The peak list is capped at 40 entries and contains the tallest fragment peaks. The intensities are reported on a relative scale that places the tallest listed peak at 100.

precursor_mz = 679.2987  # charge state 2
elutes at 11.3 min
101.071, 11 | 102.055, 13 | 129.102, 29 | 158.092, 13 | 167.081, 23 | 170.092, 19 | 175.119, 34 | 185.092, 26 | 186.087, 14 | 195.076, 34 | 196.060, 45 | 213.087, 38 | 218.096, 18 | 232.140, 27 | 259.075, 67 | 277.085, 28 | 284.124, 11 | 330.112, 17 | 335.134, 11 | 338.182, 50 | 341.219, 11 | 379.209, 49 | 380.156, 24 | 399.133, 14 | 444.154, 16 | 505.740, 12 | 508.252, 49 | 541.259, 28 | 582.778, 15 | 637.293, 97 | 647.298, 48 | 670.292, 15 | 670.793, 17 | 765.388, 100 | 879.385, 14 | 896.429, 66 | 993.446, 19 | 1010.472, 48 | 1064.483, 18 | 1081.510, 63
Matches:
1) EM[+15.9949]ANMKEEFGR 0.99
Modified residues: oxidation on M2
Molecular formula: C55H88N16O20S2
Theoretical neutral mass: 1356.5802 Da
Precursor error: +1.9 ppm
Matched intensity: 73%
Source protein: Myosin-6 (Myh6, Q02566)
Neutral mass: 1356.583 Da
Order taken from the database: E1-M2
Peaks accounted for: 175.119 -> y1; 232.140 -> y2; 379.209 -> y3; 508.252 -> y4; 637.293 -> y5; 765.388 -> y6; 896.429 -> y7; 1010.472 -> y8; 505.740 -> y8^2; 1081.510 -> y9; 541.259 -> y9^2; 277.085 -> b2; 158.092 -> y1-NH3; 993.446 -> y8-NH3; 1064.483 -> y9-NH3; 213.087 -> b2-CH4SO; 259.075 -> b2-H2O; 284.124 -> b3-CH4SO; 330.112 -> b3-H2O; 444.154 -> b4-H2O; 102.055 -> a1; 647.298 -> precursor-CH4SO^2; 670.292 -> precursor-H2O^2; 186.087 -> int(AN); 670.793 -> precursor-H2O^2 isotope

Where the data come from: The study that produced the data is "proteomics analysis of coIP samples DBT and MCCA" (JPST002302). The sample originates from Mus musculus. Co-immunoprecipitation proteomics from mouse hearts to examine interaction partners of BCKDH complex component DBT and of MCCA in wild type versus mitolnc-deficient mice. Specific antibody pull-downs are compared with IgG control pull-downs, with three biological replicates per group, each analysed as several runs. Experimental condition: genotype: wild type; treatment: IgG control pull-down. Proteolytic enzyme: trypsin. Instrument: Q Exactive (fragmentation by HCD).